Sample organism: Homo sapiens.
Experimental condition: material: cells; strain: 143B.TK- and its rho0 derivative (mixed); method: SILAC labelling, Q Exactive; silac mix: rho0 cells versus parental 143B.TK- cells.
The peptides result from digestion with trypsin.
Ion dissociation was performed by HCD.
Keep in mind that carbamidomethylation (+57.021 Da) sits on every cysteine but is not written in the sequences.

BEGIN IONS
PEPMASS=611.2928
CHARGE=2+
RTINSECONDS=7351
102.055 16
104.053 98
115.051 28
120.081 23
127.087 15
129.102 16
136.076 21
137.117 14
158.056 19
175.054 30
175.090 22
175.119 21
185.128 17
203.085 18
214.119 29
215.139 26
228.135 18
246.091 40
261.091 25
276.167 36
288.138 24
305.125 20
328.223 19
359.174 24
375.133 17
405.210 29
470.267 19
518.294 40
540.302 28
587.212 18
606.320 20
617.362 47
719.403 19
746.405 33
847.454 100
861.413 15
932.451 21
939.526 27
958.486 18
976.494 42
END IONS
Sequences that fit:
#1 (carb)-AMETEVLETR, 99%
Mods: carbamylation on the N-terminus
Molecular formula: C49H84N14O20S
Monoisotopic mass: 1220.5707 Da
Precursor mass error: +0.3 ppm
Bond coverage: 9 of 9
Protein: Cleavage stimulation factor subunit 2 tau variant (CSTF2T, Q9H0L4)
Position in protein: 422-431
Observed mass: 1220.571 Da
Peaks accounted for:
847.45 y7
104.05 imm(M)
617.36 y5
976.49 y8
246.09 b2
518.29 y4
276.17 y2
746.41 y6
405.21 y3
115.05 b1
261.09 ME internal
175.12 y1
958.49 y8-H2O
587.21 b5-H2O
375.13 b3
102.06 imm(E)